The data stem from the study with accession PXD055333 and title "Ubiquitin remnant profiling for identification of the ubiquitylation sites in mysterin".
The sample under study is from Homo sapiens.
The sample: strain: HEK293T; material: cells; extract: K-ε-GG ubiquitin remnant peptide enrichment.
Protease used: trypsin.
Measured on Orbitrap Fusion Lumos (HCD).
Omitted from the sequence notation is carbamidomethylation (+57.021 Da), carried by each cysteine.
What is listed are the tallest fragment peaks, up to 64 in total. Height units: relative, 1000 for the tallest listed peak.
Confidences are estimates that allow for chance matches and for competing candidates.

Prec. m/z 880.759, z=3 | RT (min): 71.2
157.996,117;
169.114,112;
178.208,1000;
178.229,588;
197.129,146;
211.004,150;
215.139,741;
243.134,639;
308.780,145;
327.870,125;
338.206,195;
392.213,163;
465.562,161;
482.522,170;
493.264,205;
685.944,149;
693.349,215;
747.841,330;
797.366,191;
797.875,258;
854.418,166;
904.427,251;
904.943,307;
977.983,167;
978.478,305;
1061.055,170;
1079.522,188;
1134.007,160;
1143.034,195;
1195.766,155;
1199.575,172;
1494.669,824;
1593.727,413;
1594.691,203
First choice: ELLESNFTLVGDDGTNK[+114.0429]EATSTGK, probable
Modified residues: a diglycine remnant of ubiquitin on K17 | Chemical formula: C110H178N30O45 | Share of listed intensity explained: 57% | Bond coverage: 9 of 23 | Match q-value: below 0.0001 | Measured neutral mass: 2639.255 Da
Annotation: y14 = 1494.669 | a2 = 215.139 | b2 = 243.134 | y15 = 1593.727 | y14^2 = 747.841 | y18^2 iso1 = 978.478 | y15^2 iso1 = 797.875 | y17^2 = 904.427 | y7 = 693.349 | y5 = 493.264 | y21^2 = 1143.034 | b3-H2O = 338.206 | y15^2 = 797.366 | y22^2 = 1199.575 | y18^2 = 977.983 | y4 = 392.213 | y21-H2O^2 = 1134.007